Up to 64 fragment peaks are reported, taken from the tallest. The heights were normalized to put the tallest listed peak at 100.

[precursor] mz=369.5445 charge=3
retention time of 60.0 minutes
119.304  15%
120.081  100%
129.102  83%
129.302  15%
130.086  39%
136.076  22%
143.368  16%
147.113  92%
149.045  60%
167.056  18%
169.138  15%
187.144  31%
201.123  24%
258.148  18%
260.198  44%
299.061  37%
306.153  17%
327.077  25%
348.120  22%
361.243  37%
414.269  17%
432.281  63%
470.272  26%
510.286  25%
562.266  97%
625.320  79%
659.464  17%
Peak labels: 120.08 -> imm. F, 129.10 -> y(1)-H2O, 130.09 -> y(1)-NH3, 147.11 -> y(1), 260.20 -> y(2), 361.24 -> y(3), 414.27 -> y(4)-H2O, 432.28 -> y(4), 562.27 -> b(5)
First choice: KNFGDLATIK [high]
Chemical formula: C50H83N13O15; Precursor mass error: -1.3 ppm; Explained intensity: 54%; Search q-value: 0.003; Protein's organism: Mus musculus; Residues whose order the peaks leave open: K1-D5

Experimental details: The material is from Mus musculus. Proteins were subjected to digestion with trypsin. Acquired on Orbitrap Exploris 480 with HCD.